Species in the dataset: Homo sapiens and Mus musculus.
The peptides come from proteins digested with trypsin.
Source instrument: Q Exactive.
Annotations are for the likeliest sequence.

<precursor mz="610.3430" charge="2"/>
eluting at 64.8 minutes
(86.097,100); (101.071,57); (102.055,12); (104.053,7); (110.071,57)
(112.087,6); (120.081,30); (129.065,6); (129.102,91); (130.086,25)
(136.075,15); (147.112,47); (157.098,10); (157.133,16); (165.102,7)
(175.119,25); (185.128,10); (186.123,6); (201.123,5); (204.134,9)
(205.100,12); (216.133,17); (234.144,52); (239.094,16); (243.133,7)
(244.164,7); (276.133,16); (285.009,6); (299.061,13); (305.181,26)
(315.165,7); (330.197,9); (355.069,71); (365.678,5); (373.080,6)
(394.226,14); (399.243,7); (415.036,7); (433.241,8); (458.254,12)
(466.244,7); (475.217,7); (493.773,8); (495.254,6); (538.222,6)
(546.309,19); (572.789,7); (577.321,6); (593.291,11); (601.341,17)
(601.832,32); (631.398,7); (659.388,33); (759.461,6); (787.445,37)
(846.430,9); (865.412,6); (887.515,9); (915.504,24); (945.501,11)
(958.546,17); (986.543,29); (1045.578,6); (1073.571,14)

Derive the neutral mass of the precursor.
In daltons, 1218.671, from (m/z − 1.00728) × 2.

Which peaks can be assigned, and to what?
y1 147.112 | y2 234.144 | y3 305.181 | y4 433.241 | b4 546.309 | b5 659.388 | b5(2+) 330.197 | b6 787.445 | b6(2+) 394.226 | b7 915.504 | b7(2+) 458.254 | b8 986.543 | b8(2+) 493.773 | b9 1073.571 | y1-18 129.102 | y1-17 130.086 | y2-18 216.133 | a8 958.546 | a9 1045.578 | precursor-18(2+) 601.341 | precursor-17(2+) 601.832 | internal LE 243.133 | imm. L/I 86.097 | imm. Q 101.071 | imm. E 102.055 | imm. R-17 112.087 | imm. F 120.081

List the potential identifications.
RLEFLQQASK
Certainty: 0.99

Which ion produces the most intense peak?
Ion: imm. L/I. m/z: 86.097. Corresponds to the immonium ion of leucine or isoleucine.

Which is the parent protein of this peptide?
Protein phosphatase 1 regulatory subunit 15B (PPP1R15B, Q5SWA1, Homo sapiens), residues 300 to 309.